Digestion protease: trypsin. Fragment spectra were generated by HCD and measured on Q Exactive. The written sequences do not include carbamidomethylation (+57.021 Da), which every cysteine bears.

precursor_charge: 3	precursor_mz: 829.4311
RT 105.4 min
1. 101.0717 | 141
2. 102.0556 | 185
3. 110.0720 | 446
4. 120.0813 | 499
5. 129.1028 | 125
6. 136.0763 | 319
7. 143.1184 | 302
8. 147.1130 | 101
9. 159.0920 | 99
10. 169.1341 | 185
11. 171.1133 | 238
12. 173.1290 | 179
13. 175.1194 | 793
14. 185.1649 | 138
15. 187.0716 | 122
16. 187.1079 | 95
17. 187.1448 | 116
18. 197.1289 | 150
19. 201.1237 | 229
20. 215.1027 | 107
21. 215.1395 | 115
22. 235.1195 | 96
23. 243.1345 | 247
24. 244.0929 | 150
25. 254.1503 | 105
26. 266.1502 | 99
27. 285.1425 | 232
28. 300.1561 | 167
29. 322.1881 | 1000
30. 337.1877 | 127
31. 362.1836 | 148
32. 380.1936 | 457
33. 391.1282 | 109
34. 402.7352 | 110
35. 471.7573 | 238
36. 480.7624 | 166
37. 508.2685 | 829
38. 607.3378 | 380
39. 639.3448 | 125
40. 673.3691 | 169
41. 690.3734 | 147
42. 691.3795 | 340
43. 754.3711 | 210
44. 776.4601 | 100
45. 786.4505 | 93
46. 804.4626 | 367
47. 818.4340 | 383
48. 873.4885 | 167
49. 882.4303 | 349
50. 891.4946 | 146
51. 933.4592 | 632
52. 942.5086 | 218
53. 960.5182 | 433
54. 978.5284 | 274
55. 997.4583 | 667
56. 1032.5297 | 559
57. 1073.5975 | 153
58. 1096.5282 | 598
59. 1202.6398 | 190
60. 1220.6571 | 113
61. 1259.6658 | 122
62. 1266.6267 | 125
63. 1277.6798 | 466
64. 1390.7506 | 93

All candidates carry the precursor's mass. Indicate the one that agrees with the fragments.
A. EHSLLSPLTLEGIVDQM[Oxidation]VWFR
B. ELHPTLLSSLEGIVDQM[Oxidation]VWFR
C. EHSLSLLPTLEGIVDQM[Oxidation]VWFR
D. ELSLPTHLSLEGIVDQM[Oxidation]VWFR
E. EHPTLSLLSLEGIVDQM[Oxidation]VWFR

B; ELHPTLLSSLEGIVDQM[Oxidation]VWFR.

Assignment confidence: very high, 99%
Assigned peaks:
y1 +R: 175.1194
y2 +F: 322.1881
y3 +W: 508.2685
y4 +V: 607.3378
y5 +M[Oxidation]: 754.3711
y6 +Q: 882.4303
y7 +D: 997.4583
y8 +V: 1096.5282
y10 +GI: 1266.6267
b2 +EL: 243.1345
b3 +H: 380.1936
b6 +PTL: 691.3795
b7 +L: 804.4626
b7²⁺: 402.7352
b8 +S: 891.4946
b9 +S: 978.5284
b11 +LE: 1220.6571
b12 +G: 1277.6798
b12²⁺: 639.3448
b13 +I: 1390.7506
y5-CH4SO: 690.3734
y6-CH4SO: 818.4340
y7-CH4SO: 933.4592
y8-CH4SO: 1032.5297
b3-H2O: 362.1836
b6-H2O: 673.3691
b6-H2O²⁺: 337.1877
b7-H2O: 786.4505
b8-H2O: 873.4885
b9-H2O: 960.5182
b9-H2O²⁺: 480.7624
b10-H2O: 1073.5975
b11-H2O: 1202.6398
b12-H2O: 1259.6658
a1: 102.0556
a2: 215.1395
internal GI-CO: 143.1184
internal GI: 171.1133
internal LS-CO: 173.1290
internal EG: 187.0716
internal VD-CO: 187.1079
internal LS: 201.1237
internal VD: 215.1027
internal HP: 235.1195
internal DQ: 244.0929
internal LEG: 300.1561
internal DQM[Oxidation]: 391.1282
imm Q: 101.0717
imm H: 110.0720
imm F: 120.0813
imm W: 159.0920